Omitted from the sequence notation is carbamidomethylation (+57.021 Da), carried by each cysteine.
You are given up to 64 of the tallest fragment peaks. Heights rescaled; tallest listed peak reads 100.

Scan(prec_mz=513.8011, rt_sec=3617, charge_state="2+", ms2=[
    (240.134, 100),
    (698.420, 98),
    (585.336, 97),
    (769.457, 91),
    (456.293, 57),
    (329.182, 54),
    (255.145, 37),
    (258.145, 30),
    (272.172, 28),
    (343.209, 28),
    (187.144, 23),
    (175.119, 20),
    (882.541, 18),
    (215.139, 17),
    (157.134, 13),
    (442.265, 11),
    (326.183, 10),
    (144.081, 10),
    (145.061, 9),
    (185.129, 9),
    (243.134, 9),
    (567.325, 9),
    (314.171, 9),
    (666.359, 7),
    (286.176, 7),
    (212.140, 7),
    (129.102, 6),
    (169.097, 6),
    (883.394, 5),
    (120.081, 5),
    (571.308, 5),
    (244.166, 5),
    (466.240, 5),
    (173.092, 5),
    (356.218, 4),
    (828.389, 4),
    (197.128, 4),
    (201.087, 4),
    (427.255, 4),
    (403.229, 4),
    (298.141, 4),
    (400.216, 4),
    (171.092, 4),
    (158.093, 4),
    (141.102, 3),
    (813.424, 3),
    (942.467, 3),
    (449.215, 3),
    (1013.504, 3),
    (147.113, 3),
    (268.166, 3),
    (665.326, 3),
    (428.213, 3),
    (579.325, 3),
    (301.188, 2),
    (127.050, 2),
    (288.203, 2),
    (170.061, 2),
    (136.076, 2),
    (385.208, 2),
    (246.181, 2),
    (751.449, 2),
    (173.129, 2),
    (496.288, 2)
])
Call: [Carbamyl]-TLAIELAPR (confidence 0.99)
Theoretical neutral mass: 1025.5869 Da
Mass error: +0.7 ppm
Explained intensity: 83%
Labelled peaks:
y1 +R 175.119
y2 +P 272.172
y3 +A 343.209
y4 +L 456.293
y5 +E 585.336
y6 +I 698.420
y7 +A 769.457
y8 +L 882.541
b1 +[Carbamyl]-T 145.061
b2 +L 258.145
b3 +A 329.182
b4 +I 442.265
b5 +E 571.308
y1-NH3 158.093
y2-NH3 255.145
y3-NH3 326.183
y5-H2O 567.325
y7-H2O 751.449
b2-H2O 240.134
a3 301.188
internal AP-CO 141.102
internal LA-CO 157.134
internal AP 169.097
internal LA 185.129
internal IE-CO 215.139
internal IE 243.134
internal AIE 314.171
internal IEL 356.218
internal LAIE 427.255

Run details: Sample species: Homo sapiens. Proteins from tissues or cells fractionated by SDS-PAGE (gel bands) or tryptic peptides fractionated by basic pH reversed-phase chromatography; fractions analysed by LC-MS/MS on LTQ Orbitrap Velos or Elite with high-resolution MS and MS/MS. Sample details: clinical group: histologically normal; time: adult; material: CD4+ T cells; extract: basic reversed-phase peptide fractionation; method: basic reversed-phase fractionation, LTQ Orbitrap Elite; fraction: 12. The proteins had been digested by trypsin. For these spectra the fragmentation method was HCD.